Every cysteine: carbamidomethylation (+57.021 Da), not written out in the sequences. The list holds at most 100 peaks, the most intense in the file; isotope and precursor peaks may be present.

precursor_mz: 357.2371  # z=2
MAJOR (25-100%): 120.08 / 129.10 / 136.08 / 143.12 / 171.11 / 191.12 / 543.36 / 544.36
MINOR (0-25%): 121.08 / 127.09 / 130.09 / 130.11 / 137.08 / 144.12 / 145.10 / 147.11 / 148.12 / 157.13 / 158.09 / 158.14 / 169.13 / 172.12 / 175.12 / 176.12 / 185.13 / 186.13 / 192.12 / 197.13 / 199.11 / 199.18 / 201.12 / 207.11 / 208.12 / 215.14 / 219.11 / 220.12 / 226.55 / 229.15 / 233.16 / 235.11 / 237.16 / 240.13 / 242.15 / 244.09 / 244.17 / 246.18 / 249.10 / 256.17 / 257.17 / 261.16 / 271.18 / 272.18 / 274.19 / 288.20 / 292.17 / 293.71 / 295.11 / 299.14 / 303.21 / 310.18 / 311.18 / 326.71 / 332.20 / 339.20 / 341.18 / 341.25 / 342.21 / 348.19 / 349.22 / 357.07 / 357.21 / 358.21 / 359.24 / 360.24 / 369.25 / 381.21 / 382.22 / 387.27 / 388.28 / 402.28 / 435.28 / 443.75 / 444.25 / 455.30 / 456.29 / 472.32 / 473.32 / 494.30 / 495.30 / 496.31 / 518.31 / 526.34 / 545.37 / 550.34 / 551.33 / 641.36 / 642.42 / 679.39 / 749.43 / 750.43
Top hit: AVAIAIR
Est. probability: 99%
Elemental formula: C32H60N10O8 | Explained intensity: 47% | Cleavages seen: 5 of 6 | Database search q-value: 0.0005 | Organism: Fervidobacterium pennivorans | Observed mass: 712.460 Da | Order not shown by the fragments: A1-V2
Peak assignments: a2 at 143.12; y5 at 543.36; b2 at 171.11; y5 isotope at 544.36; y1 at 175.12; y3 at 359.24; y4 at 472.32; int(AI-CO) at 157.13; int(AI) at 185.13; int(AIA) at 256.17; a2 isotope at 144.12; b3 at 242.15; y3-NH3 at 342.21; y2-NH3 at 271.18; y3 isotope at 360.24; y1-NH3 at 158.09; y5 2nd isotope at 545.37; y2 at 288.20; b2 isotope at 172.12; y5-NH3 at 526.34; int(AI-CO) isotope at 158.14; y4-NH3 at 455.30; y2-NH3 isotope at 272.18; int(AIAI) at 369.25; y1 isotope at 176.12

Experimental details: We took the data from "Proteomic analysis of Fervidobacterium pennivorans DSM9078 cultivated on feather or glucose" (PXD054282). The sample under study is from Fervidobacterium pennivorans DSM 9078. Proteins were extracted by bead-beating, briefly run into SDS-PAGE as a single band, alkylated and digested with trypsin. Peptides were analysed on an Orbitrap Exploris 480 in data-dependent mode and quantified by spectral counting. Recorded for this sample: strain: DSM 9078; genome: CP003260. The peptides come from proteins digested with trypsin. The data come from Orbitrap Exploris 480.